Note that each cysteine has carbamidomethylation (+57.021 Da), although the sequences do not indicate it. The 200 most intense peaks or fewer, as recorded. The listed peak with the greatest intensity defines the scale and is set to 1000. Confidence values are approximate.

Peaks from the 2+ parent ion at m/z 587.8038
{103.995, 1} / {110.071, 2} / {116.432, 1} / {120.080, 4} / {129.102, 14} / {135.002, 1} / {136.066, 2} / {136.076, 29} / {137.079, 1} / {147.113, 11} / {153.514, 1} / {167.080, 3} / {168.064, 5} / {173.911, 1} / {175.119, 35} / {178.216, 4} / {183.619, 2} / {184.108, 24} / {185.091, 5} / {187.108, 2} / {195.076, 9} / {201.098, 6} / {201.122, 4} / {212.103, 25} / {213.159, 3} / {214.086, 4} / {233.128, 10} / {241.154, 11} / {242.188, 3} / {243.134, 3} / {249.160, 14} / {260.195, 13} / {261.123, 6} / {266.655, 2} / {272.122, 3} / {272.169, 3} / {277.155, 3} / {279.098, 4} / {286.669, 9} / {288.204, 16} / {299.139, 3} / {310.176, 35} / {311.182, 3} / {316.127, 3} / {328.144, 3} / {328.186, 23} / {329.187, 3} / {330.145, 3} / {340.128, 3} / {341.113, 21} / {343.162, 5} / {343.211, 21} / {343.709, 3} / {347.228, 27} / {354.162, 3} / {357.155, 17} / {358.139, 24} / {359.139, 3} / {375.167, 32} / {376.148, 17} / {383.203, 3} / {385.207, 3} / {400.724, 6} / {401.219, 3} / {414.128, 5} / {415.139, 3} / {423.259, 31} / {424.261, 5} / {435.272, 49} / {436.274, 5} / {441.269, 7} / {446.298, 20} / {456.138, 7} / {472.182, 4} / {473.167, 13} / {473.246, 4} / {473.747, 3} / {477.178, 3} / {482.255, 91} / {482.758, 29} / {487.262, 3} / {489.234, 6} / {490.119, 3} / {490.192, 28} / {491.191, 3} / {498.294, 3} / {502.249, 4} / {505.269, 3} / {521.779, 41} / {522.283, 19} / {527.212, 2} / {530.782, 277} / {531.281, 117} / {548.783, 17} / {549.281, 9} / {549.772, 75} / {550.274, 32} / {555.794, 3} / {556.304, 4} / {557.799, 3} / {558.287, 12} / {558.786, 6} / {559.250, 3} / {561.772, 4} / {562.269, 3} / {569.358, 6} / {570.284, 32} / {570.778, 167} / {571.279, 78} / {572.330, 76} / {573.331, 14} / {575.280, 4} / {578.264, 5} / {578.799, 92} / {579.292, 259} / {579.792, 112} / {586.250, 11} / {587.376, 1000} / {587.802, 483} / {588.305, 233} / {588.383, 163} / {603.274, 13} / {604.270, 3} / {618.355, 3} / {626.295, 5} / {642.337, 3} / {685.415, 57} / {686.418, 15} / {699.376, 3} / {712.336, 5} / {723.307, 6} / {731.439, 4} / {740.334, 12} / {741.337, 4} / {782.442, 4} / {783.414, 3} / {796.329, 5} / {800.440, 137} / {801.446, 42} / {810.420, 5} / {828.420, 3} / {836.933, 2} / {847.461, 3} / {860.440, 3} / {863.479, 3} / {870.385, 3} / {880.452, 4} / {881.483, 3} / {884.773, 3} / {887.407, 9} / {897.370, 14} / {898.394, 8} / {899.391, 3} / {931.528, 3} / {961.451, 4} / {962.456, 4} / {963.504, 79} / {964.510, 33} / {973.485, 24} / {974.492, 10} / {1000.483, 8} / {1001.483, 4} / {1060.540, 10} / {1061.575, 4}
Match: NPYDLHFIR (prob. 0.99)
PTMs: none
Calculated mass: 1173.5931 Da
Mass error: -0.0 ppm
Explained intensity: 56%
Cleavages seen: 8 of 8
Precursor neutral mass: 1173.593 Da
What each peak is: 587.802 precursor^2, 530.782 y8^2, 579.292 precursor-NH3^2, 588.305 precursor^2 isotope, 800.440 y6, 531.281 y8^2 isotope, 579.792 precursor-NH3^2 isotope, 578.799 precursor-H2O^2, 482.255 y7^2, 963.504 y7, 572.330 y4, 685.415 y5, 435.272 y3, 801.446 y6 isotope, 521.779 y8-H2O^2, 175.119 y1, 964.510 y7 isotope, 375.167 b3, 482.758 y7^2 isotope, 136.076 imm. Y, 490.192 b4, 212.103 b2, 184.108 a2, 358.139 b3-NH3, 343.211 y5^2, 522.283 y8-H2O^2 isotope, 376.148 int(PYD), 357.155 b3-H2O, 288.204 y2, 686.418 y5 isotope, 573.331 y4 isotope, 603.274 b5, 473.167 b4-NH3, 740.334 b6, 233.128 int(PY-CO), 195.076 b2-NH3, 286.669 y4^2, 887.407 b7, 1000.483 b8, 723.307 b6-NH3, 489.234 int(PYDL), 261.123 int(PY), 400.724 y6^2, 436.274 y3 isotope, 626.295 int(PYDLH), 712.336 a6, 472.182 b4-H2O, 575.280 a5, 279.098 int(YD), 120.080 imm. F, 473.246 y7-H2O^2, 741.337 b6 isotope, 1001.483 b8 isotope, 491.191 b4 isotope, 473.747 y7-H2O^2 isotope, 359.139 b3-NH3 isotope, 783.414 y6-NH3, 870.385 b7-NH3, 343.709 y5^2 isotope, 110.071 imm. H, 137.079 imm. Y isotope

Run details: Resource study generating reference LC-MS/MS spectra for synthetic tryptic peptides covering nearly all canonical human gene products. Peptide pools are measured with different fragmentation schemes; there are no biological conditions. Recorded for this sample: run type: standard. Acquired with HCD fragmentation. Source: synthetic peptides.